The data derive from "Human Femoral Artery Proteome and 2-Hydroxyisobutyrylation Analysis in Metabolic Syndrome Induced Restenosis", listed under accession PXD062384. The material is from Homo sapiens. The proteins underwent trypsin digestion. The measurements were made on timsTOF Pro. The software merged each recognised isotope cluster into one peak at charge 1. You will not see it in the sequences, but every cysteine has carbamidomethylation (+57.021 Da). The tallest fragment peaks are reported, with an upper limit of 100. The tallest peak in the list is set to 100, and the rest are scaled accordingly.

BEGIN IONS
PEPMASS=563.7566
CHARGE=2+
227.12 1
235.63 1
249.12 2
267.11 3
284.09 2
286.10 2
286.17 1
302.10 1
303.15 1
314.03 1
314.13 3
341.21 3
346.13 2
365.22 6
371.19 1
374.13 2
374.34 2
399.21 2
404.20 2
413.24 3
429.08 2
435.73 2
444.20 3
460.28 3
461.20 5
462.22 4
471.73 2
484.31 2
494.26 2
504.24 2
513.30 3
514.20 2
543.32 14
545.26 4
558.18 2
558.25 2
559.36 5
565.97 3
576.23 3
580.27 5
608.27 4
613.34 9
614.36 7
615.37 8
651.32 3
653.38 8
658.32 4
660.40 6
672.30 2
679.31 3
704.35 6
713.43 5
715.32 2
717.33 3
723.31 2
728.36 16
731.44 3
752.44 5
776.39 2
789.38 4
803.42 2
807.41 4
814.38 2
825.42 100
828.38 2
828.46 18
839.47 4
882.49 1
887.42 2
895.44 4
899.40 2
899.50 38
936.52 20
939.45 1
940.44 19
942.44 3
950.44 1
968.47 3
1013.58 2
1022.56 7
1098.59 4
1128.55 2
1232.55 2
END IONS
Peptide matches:
#1 DADPDTFFAK (prob. 0.99)
Modifications: none | Error: +0.7 ppm | Backbone bonds with an ion: 5 of 9 | Source protein: Afamin (AFM, P43652) | Protein's organism: Homo sapiens | Residues the ladder does not order: D1-A2, T6-F7, F8-K10
Explained peaks: 825.42 -> y7 | 940.44 -> y8 | 728.36 -> y6 | 613.34 -> y5 | 365.22 -> y3 | 461.20 -> PDTF internal | 807.41 -> y7-H2O | 679.31 -> PDTFFA internal | 284.09 -> b3-H2O | 404.20 -> y7-H2O++ | 302.10 -> b3